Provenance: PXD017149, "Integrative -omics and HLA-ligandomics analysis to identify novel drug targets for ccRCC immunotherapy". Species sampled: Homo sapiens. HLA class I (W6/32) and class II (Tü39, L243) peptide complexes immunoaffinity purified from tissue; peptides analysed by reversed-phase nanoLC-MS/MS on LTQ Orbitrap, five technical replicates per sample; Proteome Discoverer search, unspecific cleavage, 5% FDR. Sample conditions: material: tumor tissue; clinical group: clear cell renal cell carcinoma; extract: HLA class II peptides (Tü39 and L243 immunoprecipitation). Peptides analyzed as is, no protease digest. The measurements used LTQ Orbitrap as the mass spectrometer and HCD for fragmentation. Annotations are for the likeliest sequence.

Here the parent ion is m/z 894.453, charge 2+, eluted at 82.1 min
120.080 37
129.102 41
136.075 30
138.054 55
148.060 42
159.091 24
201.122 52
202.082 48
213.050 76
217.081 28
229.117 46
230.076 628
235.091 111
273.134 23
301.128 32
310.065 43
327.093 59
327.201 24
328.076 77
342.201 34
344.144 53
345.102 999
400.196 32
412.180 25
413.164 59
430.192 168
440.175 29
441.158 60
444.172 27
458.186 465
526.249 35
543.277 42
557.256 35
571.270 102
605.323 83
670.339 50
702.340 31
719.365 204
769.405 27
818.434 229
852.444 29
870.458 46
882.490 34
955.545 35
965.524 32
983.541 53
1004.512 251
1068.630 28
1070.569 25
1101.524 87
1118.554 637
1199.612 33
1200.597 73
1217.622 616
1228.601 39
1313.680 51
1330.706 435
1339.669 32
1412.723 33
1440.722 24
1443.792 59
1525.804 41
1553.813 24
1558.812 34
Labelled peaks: 148.060 y1+ +E | 235.091 y2+ +S | 605.323 y5+ +RTL | 719.365 y6+ +N | 818.434 y7+ +V | 1004.512 y8+ +W | 1118.554 y9+ +N | 1217.622 y10+ +V | 1330.706 y11+ +I | 1443.792 y12+ +I | 1558.812 y13+ +D | 230.076 b2+ +ND | 345.102 b3+ +D | 458.186 b4+ +I | 571.270 b5+ +I | 670.339 b6+ +V | 1339.669 b11+ | 1440.722 b12+ +T | 1553.813 b13+ +L | 217.081 y2-H2O+ | 702.340 y6-NH3+ | 1101.524 y9-NH3+ | 1199.612 y10-H2O+ | 1200.597 y10-NH3+ | 1313.680 y11-NH3+ | 213.050 b2-NH3+ | 327.093 b3-H2O+ | 328.076 b3-NH3+ | 440.175 b4-H2O+ | 441.158 b4-NH3+ | 202.082 a2+ | 430.192 a4+ | 543.277 a5+ | 1412.723 a12+ | 1525.804 a13+ | 201.122 internal LS | 229.117 internal DI | 273.134 internal NW-CO | 301.128 internal NW | 327.201 internal IVN | 342.201 internal DII | 344.144 internal DDI | 400.196 internal VNW | 159.091 imm. W
Leading candidate: NDDIIVNWVNRTLSE
Probability correct: 0.99
Mods: none | Elemental formula: C77H122N22O27 | Matched intensity: 90% | Protein's organism: Homo sapiens | Precursor neutral mass: 1786.891 Da | Order not shown by the fragments: N1-D2